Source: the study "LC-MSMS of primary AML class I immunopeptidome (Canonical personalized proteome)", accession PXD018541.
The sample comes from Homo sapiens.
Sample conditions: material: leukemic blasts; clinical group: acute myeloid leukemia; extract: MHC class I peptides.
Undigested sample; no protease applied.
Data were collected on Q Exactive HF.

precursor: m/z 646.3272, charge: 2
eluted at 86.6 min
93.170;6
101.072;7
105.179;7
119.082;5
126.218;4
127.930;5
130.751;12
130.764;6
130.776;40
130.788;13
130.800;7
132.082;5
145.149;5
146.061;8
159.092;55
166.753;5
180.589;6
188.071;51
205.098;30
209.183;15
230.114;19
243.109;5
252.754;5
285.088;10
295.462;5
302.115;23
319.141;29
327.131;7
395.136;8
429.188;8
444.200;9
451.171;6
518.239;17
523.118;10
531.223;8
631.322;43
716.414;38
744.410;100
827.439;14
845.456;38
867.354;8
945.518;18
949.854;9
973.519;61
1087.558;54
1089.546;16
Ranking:
1) RTMELLTQNW 0.99
PTMs: none
Formula: C56H90N16O17S
Calculated mass: 1290.6391 Da
Precursor error: +0.6 ppm
Share of listed intensity explained: 66%
Backbone bonds with an ion: 6 of 9
Protein match: Abnormal spindle-like microcephaly-associated protein (ASPM, Q8IZT6)
Residues: 980-989
Peak annotations: 101.072 = imm. Q | 159.092 = imm. W | 205.098 = y1 | 230.114 = int. TQ | 243.109 = int. QN | 302.115 = y2-17 | 319.141 = y2 | 429.188 = y3-18 | 518.239 = b4 | 531.223 = y4-17 | 631.322 = b5 | 716.414 = a6 | 744.410 = b6 | 827.439 = b7-18 | 845.456 = b7 | 945.518 = a8 | 973.519 = b8 | 1087.558 = b9